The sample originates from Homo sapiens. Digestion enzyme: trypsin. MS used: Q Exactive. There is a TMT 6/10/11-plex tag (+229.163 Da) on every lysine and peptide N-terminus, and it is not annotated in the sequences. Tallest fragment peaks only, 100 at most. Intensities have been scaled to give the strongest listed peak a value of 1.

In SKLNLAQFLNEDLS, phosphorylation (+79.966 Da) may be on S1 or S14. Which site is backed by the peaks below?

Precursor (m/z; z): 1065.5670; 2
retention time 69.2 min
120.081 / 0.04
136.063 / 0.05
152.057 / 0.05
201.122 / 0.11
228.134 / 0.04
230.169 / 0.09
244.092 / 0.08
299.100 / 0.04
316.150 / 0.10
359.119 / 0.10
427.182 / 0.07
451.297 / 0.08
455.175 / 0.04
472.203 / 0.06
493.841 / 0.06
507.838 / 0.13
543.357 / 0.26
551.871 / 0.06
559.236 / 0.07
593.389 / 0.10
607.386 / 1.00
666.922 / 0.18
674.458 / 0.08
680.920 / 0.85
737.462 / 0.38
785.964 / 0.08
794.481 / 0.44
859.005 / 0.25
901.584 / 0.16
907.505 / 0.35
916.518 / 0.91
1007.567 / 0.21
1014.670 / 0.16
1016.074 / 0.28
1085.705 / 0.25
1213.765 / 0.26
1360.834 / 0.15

A fit to b7^2 at 607.386, b8^2 at 680.920 and b12^2 at 916.518 is obtained with S14 and not with S1. Result: site S14, SKLNLAQFLNEDLS(ph).

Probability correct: 99%
Peak identities: {"120.081": "imm F", "201.122": "y2-98", "228.134": "int. LN", "230.169": "intact tag", "244.092": "int. NE", "299.100": "y2", "316.150": "y3-98", "359.119": "int. NED", "472.203": "int. LNED", "559.236": "y5-98", "607.386": "b7^2", "674.458": "b2", "680.920": "b8^2", "737.462": "b9^2", "785.964": "b10-17^2", "794.481": "b10^2", "859.005": "b11^2", "901.584": "b4", "907.505": "b12-18^2", "916.518": "b12^2", "1014.670": "b5", "1085.705": "b6", "1213.765": "b7", "1360.834": "b8"}